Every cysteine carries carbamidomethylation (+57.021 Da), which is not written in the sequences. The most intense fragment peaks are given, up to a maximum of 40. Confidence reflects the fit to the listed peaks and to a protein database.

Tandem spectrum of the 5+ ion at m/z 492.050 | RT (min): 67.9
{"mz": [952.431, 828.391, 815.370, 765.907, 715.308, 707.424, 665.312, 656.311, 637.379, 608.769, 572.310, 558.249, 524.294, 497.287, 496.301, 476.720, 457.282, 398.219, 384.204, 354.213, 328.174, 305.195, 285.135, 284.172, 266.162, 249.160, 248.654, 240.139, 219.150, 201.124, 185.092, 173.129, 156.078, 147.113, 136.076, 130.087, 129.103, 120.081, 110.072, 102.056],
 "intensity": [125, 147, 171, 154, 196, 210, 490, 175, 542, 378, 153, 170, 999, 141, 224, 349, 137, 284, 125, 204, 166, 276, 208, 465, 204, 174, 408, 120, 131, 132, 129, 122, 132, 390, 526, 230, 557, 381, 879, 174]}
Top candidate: LFHVSEDPSDLN[+0.9840]EKHPNLVHK (prob. 0.70); or LFHVSEDPSDLNEKHPNLVHK at M+1 (prob. 0.20)
A deamidated peptide is hard to tell from a heavier isotope of the unmodified one.
Protein's organism: Homo sapiens | Neutral mass: 2455.214 Da
Identified fragments (top candidate):
ion	m/z
y1	147.11
y2	284.17
y6	707.42
y6++	354.21
b3	398.22
b4	497.29
b7	828.39
y1-H2O	129.10
y1-NH3	130.09
y2-H2O	266.16
b4-H2O++	240.14
internal FHV	384.20
imm. E	102.06
imm. H	110.07
imm. F	120.08

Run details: The sample derives from Homo sapiens. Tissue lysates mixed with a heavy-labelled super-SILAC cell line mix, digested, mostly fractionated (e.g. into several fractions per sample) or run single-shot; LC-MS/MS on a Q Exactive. Conditions of this sample: material: cell line. Digestion enzyme: trypsin. Acquired with HCD fragmentation.